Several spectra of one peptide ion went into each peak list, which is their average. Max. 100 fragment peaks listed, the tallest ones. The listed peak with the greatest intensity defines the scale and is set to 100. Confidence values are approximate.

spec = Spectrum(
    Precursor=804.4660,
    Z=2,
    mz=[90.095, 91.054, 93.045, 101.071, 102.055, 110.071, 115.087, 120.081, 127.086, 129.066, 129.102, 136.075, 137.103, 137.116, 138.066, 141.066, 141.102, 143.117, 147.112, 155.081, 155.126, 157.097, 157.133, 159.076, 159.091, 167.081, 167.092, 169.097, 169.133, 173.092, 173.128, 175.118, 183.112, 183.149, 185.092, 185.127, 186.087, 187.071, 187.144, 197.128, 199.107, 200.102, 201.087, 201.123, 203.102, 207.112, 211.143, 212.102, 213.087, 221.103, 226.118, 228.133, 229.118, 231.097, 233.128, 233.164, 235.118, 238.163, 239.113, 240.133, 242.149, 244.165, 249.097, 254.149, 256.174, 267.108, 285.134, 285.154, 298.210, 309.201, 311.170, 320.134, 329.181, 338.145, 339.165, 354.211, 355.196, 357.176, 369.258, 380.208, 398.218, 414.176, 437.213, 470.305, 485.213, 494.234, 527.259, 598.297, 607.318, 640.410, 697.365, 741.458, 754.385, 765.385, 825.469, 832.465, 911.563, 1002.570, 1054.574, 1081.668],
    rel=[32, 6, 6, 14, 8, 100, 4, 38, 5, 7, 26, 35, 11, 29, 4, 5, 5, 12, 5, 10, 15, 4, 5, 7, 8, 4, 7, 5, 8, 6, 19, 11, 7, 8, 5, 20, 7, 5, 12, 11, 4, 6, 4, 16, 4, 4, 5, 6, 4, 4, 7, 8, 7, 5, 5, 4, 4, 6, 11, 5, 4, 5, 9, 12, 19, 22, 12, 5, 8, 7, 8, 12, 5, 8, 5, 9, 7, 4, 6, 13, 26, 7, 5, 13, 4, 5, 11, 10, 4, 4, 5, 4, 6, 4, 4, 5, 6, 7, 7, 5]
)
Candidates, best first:
1. LFHEAVGLTGITLTK(+8.01) | 99%
PTMs: a heavy SILAC label on K15
Molecular formula: C68[13C]6H122N16[15N]2O21
Monoisotopic mass: 1606.9174 Da
Intensity explained: 39%
Source protein: Signal recognition particle receptor FtsY (ftsY, P10121)
Position in protein: 433-447
Interpreted peaks: imm(H) (110.071), imm(F) (120.081), y1-H2O (137.116), b3 (398.218), y2 (256.174), y1 (155.126), y4 (470.305), b3-H2O (380.208), internal HEA-H2O (320.134), b4 (527.259), b5 (598.297), imm(E) (102.055), internal HEA (338.145), internal AVG (228.133), internal FHE (414.176), y3 (369.258), y9 (911.563), y2-H2O (238.163), b7 (754.385), b6 (697.365), internal HEAV (437.213), internal GLTG (329.181), y11 (1081.668), y6 (640.410), y7 (741.458), a2 (233.164), internal EAVG (357.176), internal FHEA (485.213)

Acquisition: Organism of origin: Escherichia coli. Fragmentation method: HCD.